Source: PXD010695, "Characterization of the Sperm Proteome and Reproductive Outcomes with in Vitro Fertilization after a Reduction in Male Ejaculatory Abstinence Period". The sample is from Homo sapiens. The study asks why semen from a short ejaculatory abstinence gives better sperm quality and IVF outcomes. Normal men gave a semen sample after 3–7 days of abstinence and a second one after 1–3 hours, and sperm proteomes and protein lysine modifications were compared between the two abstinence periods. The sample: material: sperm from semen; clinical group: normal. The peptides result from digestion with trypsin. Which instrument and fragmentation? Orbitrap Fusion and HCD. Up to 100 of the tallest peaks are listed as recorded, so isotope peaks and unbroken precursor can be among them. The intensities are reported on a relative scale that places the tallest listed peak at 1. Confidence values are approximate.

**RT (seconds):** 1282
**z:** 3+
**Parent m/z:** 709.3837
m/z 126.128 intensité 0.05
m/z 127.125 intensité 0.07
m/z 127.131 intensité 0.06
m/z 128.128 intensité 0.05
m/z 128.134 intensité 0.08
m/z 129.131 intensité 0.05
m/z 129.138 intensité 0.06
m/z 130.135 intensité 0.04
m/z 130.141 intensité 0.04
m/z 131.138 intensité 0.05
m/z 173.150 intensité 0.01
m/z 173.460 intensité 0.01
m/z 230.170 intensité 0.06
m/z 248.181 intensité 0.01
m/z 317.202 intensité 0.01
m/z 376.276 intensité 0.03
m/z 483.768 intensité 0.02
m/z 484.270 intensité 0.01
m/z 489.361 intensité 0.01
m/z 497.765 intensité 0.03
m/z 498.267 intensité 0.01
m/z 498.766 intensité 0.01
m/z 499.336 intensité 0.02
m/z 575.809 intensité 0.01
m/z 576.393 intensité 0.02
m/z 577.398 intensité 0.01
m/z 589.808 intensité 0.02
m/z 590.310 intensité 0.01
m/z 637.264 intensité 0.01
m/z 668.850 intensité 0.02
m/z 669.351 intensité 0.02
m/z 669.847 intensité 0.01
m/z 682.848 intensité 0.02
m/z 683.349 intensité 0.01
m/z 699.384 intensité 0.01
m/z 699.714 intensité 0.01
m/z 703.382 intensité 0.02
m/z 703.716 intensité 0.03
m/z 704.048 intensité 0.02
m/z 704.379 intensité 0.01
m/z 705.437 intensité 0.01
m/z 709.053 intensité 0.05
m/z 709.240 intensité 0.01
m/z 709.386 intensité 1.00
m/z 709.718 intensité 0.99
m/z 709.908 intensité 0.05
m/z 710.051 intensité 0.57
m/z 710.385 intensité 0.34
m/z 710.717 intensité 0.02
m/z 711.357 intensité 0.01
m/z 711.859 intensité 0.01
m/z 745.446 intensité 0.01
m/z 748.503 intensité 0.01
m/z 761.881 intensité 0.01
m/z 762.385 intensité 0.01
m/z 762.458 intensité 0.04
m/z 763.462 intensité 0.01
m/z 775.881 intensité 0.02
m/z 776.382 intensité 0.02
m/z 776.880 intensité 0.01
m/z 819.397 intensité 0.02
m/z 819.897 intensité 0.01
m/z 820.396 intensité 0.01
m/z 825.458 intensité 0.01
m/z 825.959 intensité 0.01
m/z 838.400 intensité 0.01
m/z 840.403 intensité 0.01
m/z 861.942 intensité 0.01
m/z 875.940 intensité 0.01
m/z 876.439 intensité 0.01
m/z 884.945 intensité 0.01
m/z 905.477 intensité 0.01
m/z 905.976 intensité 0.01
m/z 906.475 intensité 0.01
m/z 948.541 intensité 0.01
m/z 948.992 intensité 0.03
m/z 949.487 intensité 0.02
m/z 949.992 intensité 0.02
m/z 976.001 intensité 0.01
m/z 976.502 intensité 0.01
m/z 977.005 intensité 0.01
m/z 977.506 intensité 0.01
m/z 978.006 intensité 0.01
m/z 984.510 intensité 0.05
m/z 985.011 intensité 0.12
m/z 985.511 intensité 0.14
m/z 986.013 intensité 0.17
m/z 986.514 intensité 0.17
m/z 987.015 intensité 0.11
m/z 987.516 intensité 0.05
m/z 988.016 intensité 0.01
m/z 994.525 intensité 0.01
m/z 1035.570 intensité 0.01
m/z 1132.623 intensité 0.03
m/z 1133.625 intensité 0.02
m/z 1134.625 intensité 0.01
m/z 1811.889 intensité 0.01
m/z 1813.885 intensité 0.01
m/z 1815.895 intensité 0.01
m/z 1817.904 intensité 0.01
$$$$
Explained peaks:
- 376.276: y1 +K[TMT6plex]
- 489.361: y2 +L
- 576.393: y3 +S
- 705.437: y4 +E
- 762.458: y5 +G
- 948.541: y6 +W
- 1035.570: y7 +S
- 1132.623: y8 +P
- 745.446: y9++ +K[TMT6plex]
- 825.458: y10++ +C[Carbamidomethyl]
- 905.477: y11++ +C[Carbamidomethyl]
- 317.202: b1 +[TMT6plex]-S
- 637.264: b3 +C[Carbamidomethyl]C[Carbamidomethyl]
- 994.525: b4 +K[TMT6plex]
- 497.765: b4++
- 589.808: b6++ +PS
- 682.848: b7++ +W
- 711.357: b8++ +G
- 775.881: b9++ +E
- 819.397: b10++ +S
- 875.940: b11++ +L
- 977.506: b4-NH3
- 703.382: prec-H2O+++
- 709.386: prec+++
- 230.170: tag ion
- 126.128: reporter ion
- 127.125: reporter ion
- 127.131: reporter ion
- 128.128: reporter ion
- 128.134: reporter ion
- 129.131: reporter ion
- 129.138: reporter ion
- 130.135: reporter ion
- 130.141: reporter ion
- 131.138: reporter ion
- 498.267: b4++ 13C
- 498.766: b4++ 13C2
- 577.398: y3 13C
- 590.310: b6++ 13C
- 683.349: b7++ 13C
- 703.716: prec-H2O+++ 13C
- 704.048: prec-H2O+++ 13C2
- 704.379: prec-H2O+++ 13C3
- 709.718: prec+++ 13C
- 710.051: prec+++ 13C2
- 710.385: prec+++ 13C3
- 711.859: b8++ 13C
- 763.462: y5 13C
- 776.382: b9++ 13C
- 776.880: b9++ 13C2
- 819.897: b10++ 13C
- 820.396: b10++ 13C2
- 825.959: y10++ 13C
- 876.439: b11++ 13C
- 905.976: y11++ 13C
- 906.475: y11++ 13C2
- 1133.625: y8 13C
- 1134.625: y8 13C2
Candidate sequences:
1) [TMT6plex]-SC[Carbamidomethyl]C[Carbamidomethyl]K[TMT6plex]PSWGESLK[TMT6plex] | high, 99%
PTMs: a TMT 6/10/11-plex tag on the N-terminus, carbamidomethylation on C2, carbamidomethylation on C3, a TMT 6/10/11-plex tag on K4 and a TMT 6/10/11-plex tag on K12
Calculated monoisotopic mass: 2125.1269 Da
Matched intensity: 76%
From protein: Dynein axonemal heavy chain 8 (DNAH8, Q96JB1)
Residues: 3208-3219
Measured neutral mass: 2125.129 Da
Order not fixed by the main ion series: none